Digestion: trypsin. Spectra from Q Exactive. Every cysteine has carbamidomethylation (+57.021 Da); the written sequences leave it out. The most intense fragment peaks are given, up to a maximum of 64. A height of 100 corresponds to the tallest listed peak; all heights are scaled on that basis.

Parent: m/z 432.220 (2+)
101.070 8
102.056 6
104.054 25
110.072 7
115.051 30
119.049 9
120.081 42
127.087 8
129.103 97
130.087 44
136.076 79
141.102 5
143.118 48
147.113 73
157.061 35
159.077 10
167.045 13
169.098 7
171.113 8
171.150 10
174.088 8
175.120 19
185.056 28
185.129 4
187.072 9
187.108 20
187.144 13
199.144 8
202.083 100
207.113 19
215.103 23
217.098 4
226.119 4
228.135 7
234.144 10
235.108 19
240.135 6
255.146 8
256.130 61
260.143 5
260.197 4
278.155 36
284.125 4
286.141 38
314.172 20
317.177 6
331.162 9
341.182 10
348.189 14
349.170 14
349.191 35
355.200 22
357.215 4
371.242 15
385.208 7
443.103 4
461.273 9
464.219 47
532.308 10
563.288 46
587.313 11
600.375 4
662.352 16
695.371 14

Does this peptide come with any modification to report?
No, none.

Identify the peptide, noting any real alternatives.
SNVVDAMK
Assignment confidence: 99%

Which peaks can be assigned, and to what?
147.113  y1+
278.155  y2+
349.191  y3+
464.219  y4+
563.288  y5+
662.352  y6+
202.083  b2+
129.103  y1-H2O+
130.087  y1-NH3+
260.143  y2-H2O+
185.056  b2-NH3+
284.125  b3-NH3+
174.088  a2+
286.141  internal VDA
314.172  internal VVD
385.208  internal VVDA
104.054  immonium M